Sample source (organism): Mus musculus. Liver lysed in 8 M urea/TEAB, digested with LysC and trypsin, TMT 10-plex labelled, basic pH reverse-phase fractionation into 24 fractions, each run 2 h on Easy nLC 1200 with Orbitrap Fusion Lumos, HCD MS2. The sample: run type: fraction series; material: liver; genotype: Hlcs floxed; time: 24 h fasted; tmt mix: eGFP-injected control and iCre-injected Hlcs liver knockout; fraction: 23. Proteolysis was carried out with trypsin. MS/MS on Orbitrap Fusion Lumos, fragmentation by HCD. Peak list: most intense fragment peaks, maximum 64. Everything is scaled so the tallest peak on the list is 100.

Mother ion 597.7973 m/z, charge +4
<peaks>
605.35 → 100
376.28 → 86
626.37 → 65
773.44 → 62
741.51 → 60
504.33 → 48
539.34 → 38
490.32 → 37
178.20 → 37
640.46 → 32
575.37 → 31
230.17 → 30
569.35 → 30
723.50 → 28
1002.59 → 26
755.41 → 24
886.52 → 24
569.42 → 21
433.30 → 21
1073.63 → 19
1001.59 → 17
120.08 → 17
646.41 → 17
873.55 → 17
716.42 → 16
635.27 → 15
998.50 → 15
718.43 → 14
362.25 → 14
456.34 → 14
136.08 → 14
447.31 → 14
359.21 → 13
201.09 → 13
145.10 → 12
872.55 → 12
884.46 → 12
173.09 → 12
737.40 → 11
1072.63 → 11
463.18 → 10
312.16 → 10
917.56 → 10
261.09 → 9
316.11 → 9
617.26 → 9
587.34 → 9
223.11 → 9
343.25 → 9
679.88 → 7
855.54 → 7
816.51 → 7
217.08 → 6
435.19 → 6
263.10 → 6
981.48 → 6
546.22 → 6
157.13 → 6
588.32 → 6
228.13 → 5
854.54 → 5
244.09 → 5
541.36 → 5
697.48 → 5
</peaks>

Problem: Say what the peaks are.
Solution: 376.28 is y1, 539.34 is y2, 626.37 is y3, 755.41 is y4, 884.46 is y5, 998.50 is y6, 173.09 is b2, 435.19 is b4, 635.27 is b6, 737.40 is y4-H2O, 981.48 is y6-NH3, 546.22 is b5-H2O, 617.26 is b6-H2O, 145.10 is a2, 316.11 is int(DEA), 463.18 is int(AFDE), 120.08 is immonium F, 136.08 is immonium Y, 230.17 is intact tag

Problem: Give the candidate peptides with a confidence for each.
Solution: TAFDEAIAELDTLNEESYK[+229.1629], 99%